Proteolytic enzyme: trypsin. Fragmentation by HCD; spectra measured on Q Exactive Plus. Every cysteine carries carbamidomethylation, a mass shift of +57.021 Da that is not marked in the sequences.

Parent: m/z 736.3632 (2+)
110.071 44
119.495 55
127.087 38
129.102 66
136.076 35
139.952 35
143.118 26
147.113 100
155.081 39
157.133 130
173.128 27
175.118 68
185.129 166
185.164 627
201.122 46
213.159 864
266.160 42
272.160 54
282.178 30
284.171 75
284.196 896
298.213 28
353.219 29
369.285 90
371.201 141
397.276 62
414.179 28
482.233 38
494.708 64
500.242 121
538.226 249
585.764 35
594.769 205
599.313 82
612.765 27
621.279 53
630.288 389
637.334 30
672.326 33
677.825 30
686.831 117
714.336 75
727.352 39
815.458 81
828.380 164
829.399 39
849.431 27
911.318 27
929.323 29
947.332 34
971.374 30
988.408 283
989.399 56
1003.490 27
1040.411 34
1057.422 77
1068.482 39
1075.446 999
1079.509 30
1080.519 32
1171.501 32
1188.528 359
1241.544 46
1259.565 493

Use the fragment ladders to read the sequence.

The precursor at m/z 736.3632, charge 2+, has a neutral mass of 1470.712 Da.

Reading the y ions from the C-terminus, with water plus a proton (19.018) as the start:
y1 147.113: +128.095 = K
y2 284.171: +137.058 = H
y3 371.201: +87.030 = S
y4 500.242: +129.041 = E
y5 599.313: +99.071 = V
y6 714.336: +115.023 = D
y7 828.380: +114.044 = N
y8 988.408: +160.028 = C(+57.02)
y9 1075.446: +87.038 = S
y10 1188.528: +113.082 = L/I
y11 1259.565: +71.037 = A
From the last y ion to the intact peptide (MH+): 212.15 = a gap that fits L/I + V (order open)

b ladder, read from the N-terminal end, beginning with a proton (1.007):
b2 213.159: +212.152 = a gap that fits L/I + V (order open)
b3 284.196: +71.037 = A
b4 397.276: +113.080 = L/I

These singly charged ions give only part of the sequence: (212.152 Da)ALSCNDVESHK. L = Leu or Ile.

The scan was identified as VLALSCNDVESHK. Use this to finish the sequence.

VL accounts for the 212.152 gap (calc. 212.152).
The whole peptide comes to 1470.714 Da, against 1470.712 measured.

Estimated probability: 0.99
Fragment assignments: imm(H) (110.071) | y(1)-H2O+ (129.102) | y(1)+ (147.113) | internal LA-CO (157.133) | internal LS-CO (173.128) | internal LA (185.129) | a(2)+ (185.164) | internal LS (201.122) | b(2)+ (213.159) | y(2)-H2O+ (266.160) | internal ALS (272.160) | y(2)+ (284.171) | b(3)+ (284.196) | internal LAL (298.213) | a(4)+ (369.285) | y(3)+ (371.201) | b(4)+ (397.276) | y(4)-H2O+ (482.233) | y(8)++ (494.708) | y(4)+ (500.242) | y(9)++ (538.226) | y(10)-H2O++ (585.764) | y(10)++ (594.769) | y(5)+ (599.313) | y(11)-H2O++ (621.279) | y(11)++ (630.288) | y(12)-H2O++ (677.825) | y(12)++ (686.831) | y(6)+ (714.336) | precursor-H2O++ (727.352) | y(7)+ (828.380) | y(8)-NH3+ (971.374) | y(8)+ (988.408) | y(9)-H2O+ (1057.422) | y(9)+ (1075.446) | y(10)-NH3+ (1171.501) | y(10)+ (1188.528) | y(11)-H2O+ (1241.544) | y(11)+ (1259.565)